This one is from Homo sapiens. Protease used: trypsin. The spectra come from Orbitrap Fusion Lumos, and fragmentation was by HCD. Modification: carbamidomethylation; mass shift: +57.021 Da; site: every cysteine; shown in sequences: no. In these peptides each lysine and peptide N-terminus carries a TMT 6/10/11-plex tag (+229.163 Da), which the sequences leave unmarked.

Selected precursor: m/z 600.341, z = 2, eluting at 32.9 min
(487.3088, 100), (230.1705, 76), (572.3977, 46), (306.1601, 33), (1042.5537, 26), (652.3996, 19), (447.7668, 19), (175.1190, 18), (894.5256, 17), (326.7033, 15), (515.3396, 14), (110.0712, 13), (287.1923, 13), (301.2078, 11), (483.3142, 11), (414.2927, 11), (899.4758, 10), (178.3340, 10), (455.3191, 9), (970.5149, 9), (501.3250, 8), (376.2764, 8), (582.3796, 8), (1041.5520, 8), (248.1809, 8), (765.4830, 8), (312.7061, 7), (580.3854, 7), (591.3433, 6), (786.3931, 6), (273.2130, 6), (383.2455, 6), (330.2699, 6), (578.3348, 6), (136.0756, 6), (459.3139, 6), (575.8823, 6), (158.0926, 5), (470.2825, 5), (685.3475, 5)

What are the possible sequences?
- ALTHLEMR (99%)

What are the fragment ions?
| m/z | ion |
|---|---|
| 175.12 | y_1 |
| 306.16 | y_2 |
| 685.35 | y_5 |
| 786.39 | y_6 |
| 899.48 | y_7 |
| 301.21 | b_1 |
| 414.29 | b_2 |
| 515.34 | b_3 |
| 652.40 | b_4 |
| 326.70 | b_4²⁺ |
| 765.48 | b_5 |
| 383.25 | b_5²⁺ |
| 894.53 | b_6 |
| 447.77 | b_6²⁺ |
| 158.09 | y_1-NH3 |
| 273.21 | a_1 |
| 591.34 | precursor-H2O²⁺ |
| 110.07 | immonium H |
| 230.17 | tag ion |

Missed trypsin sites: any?
It has none.

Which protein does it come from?
Metastasis-associated protein MTA2 (MTA2, O94776), residues 619 to 626.